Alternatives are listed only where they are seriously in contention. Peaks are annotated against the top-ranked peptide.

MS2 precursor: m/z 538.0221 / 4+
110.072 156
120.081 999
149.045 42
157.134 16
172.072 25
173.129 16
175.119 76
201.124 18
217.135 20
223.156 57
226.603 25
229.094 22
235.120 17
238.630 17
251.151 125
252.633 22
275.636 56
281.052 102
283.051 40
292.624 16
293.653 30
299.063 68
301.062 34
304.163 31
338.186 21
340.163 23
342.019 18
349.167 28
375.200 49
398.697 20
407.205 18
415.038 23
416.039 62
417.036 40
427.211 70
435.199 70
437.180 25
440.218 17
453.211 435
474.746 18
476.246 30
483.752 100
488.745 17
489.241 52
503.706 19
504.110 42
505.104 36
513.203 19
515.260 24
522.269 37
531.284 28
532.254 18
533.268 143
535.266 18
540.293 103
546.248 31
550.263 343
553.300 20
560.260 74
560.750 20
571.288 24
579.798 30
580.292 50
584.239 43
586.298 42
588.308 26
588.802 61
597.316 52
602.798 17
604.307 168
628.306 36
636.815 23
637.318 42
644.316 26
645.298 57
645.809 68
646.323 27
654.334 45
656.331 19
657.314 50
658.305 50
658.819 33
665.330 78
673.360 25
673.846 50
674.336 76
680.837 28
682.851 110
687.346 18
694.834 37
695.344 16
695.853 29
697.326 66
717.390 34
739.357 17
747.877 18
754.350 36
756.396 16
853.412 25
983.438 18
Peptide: no confident match

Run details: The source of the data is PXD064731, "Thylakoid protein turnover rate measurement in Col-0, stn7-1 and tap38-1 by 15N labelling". The sample was obtained from Arabidopsis thaliana. Thylakoid proteins reduced (TCEP), alkylated (iodoacetamide), trypsin in-solution digest, C18 desalting; nano-LC (Ultimate 3000, PepMap C18) on Orbitrap Exploris 240 with a long acetonitrile gradient; 15N metabolic labelling for turnover. The proteins underwent trypsin digestion. Recorded with HCD fragmentation (instrument: Orbitrap Exploris 240).